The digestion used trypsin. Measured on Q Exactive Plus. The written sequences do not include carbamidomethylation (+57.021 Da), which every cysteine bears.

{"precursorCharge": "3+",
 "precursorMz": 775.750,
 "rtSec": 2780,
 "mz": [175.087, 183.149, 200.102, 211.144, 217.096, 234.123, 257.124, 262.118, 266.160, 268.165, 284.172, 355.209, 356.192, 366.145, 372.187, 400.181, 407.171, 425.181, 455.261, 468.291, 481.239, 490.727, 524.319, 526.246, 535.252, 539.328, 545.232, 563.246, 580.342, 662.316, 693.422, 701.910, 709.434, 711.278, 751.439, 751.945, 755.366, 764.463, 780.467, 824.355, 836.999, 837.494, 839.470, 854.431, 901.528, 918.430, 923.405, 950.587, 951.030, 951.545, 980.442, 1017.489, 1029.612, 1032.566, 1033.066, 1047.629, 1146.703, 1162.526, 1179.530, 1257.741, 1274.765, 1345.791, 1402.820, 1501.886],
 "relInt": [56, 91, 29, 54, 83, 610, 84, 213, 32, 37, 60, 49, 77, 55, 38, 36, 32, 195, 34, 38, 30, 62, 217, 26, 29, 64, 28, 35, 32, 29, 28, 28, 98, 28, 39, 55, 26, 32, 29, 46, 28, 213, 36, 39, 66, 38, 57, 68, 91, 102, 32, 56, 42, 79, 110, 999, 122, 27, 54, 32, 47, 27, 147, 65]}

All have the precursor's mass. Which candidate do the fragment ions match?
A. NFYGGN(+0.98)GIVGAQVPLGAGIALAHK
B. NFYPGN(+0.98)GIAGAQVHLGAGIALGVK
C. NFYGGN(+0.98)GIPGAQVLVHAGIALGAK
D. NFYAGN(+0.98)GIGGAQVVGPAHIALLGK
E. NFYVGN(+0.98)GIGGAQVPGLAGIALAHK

A, namely NFYGGN(+0.98)GIVGAQVPLGAGIALAHK.

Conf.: 90%
Assignments: 183.149 = int PL-CO; 200.102 = int AQ; 211.144 = int PL; 234.123 = a2; 257.124 = int GAQ; 262.118 = b2; 266.160 = y2-H2O; 268.165 = int PLG; 284.172 = y2; 355.209 = y3; 356.192 = int VGAQ; 407.171 = b3-H2O; 425.181 = b3; 468.291 = y4; 524.319 = y11++; 539.328 = y5; 701.910 = y15++; 709.434 = y7; 711.278 = b7; 751.439 = y16++; 751.945 = y16++ iso1; 780.467 = y8; 824.355 = b8; 837.494 = y9; 950.587 = y10; 951.030 = y21++; 980.442 = b10; 1032.566 = y22++; 1033.066 = y22++ iso1; 1047.629 = y11; 1146.703 = y12; 1162.526 = b12-NH3; 1179.530 = b12; 1257.741 = y13-NH3; 1274.765 = y13; 1345.791 = y14; 1402.820 = y15; 1501.886 = y16